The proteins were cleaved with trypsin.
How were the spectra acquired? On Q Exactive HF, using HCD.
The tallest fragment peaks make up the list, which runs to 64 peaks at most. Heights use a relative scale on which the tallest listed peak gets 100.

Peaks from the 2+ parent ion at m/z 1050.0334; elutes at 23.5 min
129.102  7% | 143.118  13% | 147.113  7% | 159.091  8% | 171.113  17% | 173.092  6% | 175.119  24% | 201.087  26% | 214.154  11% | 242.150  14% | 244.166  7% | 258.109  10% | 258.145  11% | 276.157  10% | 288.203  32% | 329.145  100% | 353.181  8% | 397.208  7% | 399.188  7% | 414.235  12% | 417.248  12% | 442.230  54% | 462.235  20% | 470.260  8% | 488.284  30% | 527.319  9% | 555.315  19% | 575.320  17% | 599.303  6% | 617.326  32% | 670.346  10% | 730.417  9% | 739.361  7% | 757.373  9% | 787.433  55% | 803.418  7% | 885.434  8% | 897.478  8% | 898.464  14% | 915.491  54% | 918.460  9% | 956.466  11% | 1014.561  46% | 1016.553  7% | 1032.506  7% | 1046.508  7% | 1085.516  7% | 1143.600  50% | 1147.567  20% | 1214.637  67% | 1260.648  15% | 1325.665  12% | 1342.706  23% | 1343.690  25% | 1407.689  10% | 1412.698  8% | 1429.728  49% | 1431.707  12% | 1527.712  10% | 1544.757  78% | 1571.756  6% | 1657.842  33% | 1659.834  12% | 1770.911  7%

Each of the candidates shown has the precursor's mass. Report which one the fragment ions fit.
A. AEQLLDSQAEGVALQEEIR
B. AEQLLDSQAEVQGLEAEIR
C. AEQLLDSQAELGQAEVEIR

Option: B; peptide: AEQLLDSQAEVQGLEAEIR. b and y ions matched in the spectrum: 21 for A, 25 for B and 20 for C.

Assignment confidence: secure, 99%
Interpreted peaks:
ion	m/z
y1	175.119
y2	288.203
y3	417.248
y4	488.284
y5	617.326
y6	730.417
y7	787.433
y8	915.491
y9	1014.561
y10	1143.600
y11	1214.637
y12	1342.706
y13	1429.728
y14	1544.757
y15	1657.842
y16	1770.911
b2	201.087
b3	329.145
b4	442.230
b5	555.315
b6	670.346
b7	757.373
b8	885.434
b9	956.466
b10	1085.516
y8-H2O	897.478
y8-NH3	898.464
y12-NH3	1325.665
y13-NH3	1412.698
b7-H2O	739.361
a2	173.092
a4	414.235
a5	527.319
int(GL-CO)	143.118
int(GL)	171.113
int(QL-CO)	214.154
int(QL)	242.150
int(EQ)	258.109
int(QLLD)	470.260